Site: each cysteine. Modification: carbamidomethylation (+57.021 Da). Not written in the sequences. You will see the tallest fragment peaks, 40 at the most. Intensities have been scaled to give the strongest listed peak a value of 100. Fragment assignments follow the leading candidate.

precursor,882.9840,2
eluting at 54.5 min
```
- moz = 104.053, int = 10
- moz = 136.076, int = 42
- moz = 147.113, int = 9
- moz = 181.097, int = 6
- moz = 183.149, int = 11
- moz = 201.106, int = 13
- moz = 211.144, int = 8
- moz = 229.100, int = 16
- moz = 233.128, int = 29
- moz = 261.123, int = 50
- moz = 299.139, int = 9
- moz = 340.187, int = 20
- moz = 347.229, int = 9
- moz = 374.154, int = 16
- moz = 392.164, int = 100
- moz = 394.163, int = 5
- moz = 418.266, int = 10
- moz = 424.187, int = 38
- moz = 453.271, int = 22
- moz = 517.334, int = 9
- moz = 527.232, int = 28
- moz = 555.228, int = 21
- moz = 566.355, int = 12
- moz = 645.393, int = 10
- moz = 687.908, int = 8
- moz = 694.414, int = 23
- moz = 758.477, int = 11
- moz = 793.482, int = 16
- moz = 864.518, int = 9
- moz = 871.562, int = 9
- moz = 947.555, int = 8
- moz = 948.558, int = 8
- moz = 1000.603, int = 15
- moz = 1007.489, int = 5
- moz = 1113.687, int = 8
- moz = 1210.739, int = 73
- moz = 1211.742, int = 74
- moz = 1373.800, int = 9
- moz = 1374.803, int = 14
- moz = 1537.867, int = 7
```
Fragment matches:
m/z 104.053: Imm-M
m/z 136.076: Imm-Y
m/z 147.113: y1
m/z 183.149: int PI-CO
m/z 201.106: a2
m/z 211.144: int PI
m/z 229.100: b2
m/z 233.128: int PY-CO
m/z 261.123: int PY
m/z 340.187: int PIE
m/z 347.229: y3
m/z 374.154: b3-H2O
m/z 392.164: b3
m/z 418.266: y4
m/z 424.187: int PYY
m/z 453.271: int PIEL
m/z 517.334: y5
m/z 527.232: a4
m/z 555.228: b4
m/z 566.355: int PIELL
m/z 645.393: y6
m/z 694.414: int PIELLQ
m/z 758.477: y7
m/z 871.562: y8
m/z 1000.603: y9
m/z 1007.489: b8
m/z 1113.687: y10
m/z 1210.739: y11
m/z 1211.742: y11 iso1
m/z 1373.800: y12
m/z 1374.803: y12 iso1
First choice: MPYYPIELLQVATVK - 50%; else MPYYPLELLQVATVK - 50%
Observed mass: 1763.953 Da

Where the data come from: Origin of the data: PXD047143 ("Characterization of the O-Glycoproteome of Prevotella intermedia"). Sample source (organism): Prevotella intermedia ATCC 25611 = DSM 20706. Conditions of this sample: strain: ATCC 25611. Digestion: trypsin. Acquired on Orbitrap Fusion Lumos.